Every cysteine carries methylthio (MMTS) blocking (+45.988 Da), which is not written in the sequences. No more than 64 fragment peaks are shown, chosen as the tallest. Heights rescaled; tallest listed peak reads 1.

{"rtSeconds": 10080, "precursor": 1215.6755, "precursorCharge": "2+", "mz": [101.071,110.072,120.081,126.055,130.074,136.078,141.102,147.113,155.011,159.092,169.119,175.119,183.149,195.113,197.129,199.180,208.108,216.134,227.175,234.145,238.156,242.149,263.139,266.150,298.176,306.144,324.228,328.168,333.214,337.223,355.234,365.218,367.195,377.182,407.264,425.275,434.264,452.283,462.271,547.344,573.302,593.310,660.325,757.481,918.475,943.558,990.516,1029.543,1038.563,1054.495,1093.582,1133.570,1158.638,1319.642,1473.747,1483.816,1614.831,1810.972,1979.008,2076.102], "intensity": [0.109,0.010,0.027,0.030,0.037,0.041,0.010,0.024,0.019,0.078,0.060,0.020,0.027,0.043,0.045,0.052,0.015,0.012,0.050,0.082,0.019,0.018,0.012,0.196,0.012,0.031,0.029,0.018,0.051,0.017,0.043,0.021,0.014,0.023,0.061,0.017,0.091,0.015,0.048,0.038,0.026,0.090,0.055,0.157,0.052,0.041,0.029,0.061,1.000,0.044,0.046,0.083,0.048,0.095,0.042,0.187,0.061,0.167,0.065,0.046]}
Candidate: LLQPPAPVMPLDTNWPLLTVSK [99%]
Molecular formula: C114H184N26O30S | Theoretical neutral mass: 2429.3392 Da | Error: -1.1 ppm | Matched intensity: 76% | Bonds covered: 14 of 21 | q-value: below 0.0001 | Observed mass: 2429.336 Da
Ions assigned:
147.113 → y1
234.145 → y2
333.214 → y3
434.264 → y4
547.344 → y5
757.481 → y7
943.558 → y8
1158.638 → y10
1483.816 → y13
1614.831 → y14
1810.972 → y16
2076.102 → y19
1038.563 → y19++
227.175 → b2
355.234 → b3
452.283 → b4
216.134 → y2-H2O
1029.543 → y19-H2O++
1093.582 → y20-H2O++
337.223 → b3-H2O
199.180 → a2
195.113 → internal PP
197.129 → internal PV
242.149 → internal LQ
266.150 → internal PPA
324.228 → internal PLL
328.168 → internal PVM
365.218 → internal PAPV
425.275 → internal PLLT
462.271 → internal PPAPV
593.310 → internal PPAPVM
101.071 → imm Q
159.092 → imm W

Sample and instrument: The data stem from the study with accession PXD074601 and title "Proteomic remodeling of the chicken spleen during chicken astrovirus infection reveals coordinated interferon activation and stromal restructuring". Material from Gallus gallus was analysed. Sample details: strain: specific-pathogen-free White Leghorn; material: spleen; time: 4 days post-infection. Cleavage enzyme: trypsin. Recorded on Q Exactive.